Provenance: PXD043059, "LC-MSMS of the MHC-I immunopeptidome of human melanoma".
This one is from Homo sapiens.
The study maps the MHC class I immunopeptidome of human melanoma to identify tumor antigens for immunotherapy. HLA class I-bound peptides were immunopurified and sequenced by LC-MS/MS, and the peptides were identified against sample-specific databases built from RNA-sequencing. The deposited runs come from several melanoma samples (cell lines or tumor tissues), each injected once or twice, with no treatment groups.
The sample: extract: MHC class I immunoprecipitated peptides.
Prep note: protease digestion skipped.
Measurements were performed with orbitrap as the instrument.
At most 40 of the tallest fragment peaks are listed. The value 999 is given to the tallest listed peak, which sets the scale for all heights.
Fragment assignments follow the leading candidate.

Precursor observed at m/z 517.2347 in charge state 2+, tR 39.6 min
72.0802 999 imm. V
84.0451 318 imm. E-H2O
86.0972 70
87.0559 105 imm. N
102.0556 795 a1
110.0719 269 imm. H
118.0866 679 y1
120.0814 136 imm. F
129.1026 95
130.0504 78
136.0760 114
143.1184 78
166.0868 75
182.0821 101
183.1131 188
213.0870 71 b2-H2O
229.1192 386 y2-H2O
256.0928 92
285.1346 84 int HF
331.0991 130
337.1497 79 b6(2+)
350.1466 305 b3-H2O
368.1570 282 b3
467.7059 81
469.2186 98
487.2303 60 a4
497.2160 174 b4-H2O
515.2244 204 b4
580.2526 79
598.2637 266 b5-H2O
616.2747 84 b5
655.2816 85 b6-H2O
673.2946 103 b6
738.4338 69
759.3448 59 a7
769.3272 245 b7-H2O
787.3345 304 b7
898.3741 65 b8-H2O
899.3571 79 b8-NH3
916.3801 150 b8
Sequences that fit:
1) ETHFTGNEV [high]
Modifications: none | Molecular formula: C44H64N12O17 | Calculated monoisotopic mass: 1032.4512 Da | Precursor error: +3.5 ppm | Protein match: TM2 domain-containing protein 1 (TM2D1, Q9BX74) | Residues: 97-105 | Order taken from the database: E1-H3